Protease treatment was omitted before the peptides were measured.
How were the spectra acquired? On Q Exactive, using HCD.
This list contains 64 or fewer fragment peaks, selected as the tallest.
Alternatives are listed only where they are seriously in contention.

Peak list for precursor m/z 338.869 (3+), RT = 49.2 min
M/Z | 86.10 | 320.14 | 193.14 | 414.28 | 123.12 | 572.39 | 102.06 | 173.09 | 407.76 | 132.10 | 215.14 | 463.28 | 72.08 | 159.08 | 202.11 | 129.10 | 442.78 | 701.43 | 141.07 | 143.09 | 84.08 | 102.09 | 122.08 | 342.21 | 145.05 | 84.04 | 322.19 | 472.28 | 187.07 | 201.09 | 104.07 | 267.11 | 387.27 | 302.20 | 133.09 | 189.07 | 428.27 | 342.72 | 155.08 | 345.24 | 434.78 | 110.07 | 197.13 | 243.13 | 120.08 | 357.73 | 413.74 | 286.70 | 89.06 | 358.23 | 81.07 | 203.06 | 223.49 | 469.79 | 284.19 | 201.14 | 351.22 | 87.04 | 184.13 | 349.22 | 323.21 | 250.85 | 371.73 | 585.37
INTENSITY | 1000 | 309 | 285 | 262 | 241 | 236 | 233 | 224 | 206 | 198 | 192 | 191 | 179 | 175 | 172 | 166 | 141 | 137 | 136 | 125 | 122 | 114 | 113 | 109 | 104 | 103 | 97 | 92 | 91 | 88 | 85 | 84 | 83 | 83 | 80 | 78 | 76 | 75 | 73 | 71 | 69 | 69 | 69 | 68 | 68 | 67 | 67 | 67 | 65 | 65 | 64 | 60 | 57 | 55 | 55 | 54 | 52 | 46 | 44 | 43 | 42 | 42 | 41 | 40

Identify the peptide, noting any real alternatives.
AELEGKLRV [99%]

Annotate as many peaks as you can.
V immonium at 72.08, E-H2O immonium at 84.04, K-NH3 immonium at 84.08, L/I immonium at 86.10, E immonium at 102.06, a2 at 173.09, b2 at 201.09, y5^2 at 286.70, y6-H2O^2 at 342.21, y6^2 at 351.22, y3 at 387.27, y7^2 at 407.76, y8-H2O^2 at 463.28, y8^2 at 472.28, y5 at 572.39, y6 at 701.43

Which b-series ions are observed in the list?
b2.